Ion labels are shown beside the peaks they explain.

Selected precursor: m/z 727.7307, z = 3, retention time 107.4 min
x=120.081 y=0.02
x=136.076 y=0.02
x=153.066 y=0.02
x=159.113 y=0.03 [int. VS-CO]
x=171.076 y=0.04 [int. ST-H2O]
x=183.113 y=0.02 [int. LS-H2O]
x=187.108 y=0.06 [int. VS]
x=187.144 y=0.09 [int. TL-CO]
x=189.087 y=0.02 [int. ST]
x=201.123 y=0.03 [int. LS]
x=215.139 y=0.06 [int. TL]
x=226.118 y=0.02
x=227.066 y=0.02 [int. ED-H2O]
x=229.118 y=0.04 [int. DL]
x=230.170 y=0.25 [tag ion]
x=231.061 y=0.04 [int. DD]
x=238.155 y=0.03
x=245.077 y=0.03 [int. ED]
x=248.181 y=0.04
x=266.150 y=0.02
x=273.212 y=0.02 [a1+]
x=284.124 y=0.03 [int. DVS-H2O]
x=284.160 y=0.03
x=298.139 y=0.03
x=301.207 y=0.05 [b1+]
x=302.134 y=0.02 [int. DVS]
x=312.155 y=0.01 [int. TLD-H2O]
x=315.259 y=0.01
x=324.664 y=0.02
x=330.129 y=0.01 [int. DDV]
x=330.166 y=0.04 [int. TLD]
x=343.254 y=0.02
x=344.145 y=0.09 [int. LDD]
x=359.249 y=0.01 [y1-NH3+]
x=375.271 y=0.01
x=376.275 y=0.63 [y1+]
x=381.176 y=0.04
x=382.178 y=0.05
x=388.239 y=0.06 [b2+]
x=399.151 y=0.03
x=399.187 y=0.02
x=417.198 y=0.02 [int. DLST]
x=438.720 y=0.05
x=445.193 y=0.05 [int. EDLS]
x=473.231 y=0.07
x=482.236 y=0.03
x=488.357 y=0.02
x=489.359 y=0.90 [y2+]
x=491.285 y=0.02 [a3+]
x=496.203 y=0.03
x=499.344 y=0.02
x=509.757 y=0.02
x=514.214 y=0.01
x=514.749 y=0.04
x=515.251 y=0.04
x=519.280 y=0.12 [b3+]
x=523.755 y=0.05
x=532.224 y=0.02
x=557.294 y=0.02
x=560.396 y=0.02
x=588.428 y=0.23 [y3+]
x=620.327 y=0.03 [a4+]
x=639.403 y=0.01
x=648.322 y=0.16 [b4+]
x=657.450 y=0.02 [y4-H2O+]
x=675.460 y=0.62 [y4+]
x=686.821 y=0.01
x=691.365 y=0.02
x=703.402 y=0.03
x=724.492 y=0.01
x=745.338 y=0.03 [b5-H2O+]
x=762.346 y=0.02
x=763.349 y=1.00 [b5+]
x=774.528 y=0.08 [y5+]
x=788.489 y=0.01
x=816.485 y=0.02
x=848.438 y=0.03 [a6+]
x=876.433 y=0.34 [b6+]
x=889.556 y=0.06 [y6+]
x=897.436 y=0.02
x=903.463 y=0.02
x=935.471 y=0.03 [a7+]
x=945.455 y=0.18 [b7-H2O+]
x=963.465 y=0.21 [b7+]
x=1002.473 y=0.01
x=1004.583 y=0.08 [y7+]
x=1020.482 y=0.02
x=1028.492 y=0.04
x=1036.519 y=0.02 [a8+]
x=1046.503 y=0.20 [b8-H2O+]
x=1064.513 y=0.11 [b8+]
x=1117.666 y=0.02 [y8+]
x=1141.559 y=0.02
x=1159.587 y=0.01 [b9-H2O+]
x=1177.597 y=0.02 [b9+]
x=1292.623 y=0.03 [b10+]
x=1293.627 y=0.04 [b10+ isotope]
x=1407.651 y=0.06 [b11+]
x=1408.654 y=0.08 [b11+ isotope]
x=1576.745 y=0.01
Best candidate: (+229.16)-ASMEDLSTLDDVSVLK(+229.16) [almost certain, 99%]
Modifications: a TMT 6/10/11-plex tag on the N-terminus and a TMT 6/10/11-plex tag on K16; Molecular formula: C88[13C]8H163N19[15N]2O33S; Share of listed intensity explained: 85%; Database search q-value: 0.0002; Species: Drosophila melanogaster; Neutral mass: 2180.170 Da; Order taken from the database: none

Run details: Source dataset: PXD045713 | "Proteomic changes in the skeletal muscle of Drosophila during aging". This sample is of Drosophila melanogaster origin. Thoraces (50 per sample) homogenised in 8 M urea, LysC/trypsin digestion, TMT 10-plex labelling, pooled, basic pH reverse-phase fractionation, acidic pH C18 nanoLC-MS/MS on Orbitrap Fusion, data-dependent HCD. Digestion of the proteins employed trypsin. Data were collected with HCD fragmentation on Orbitrap Fusion.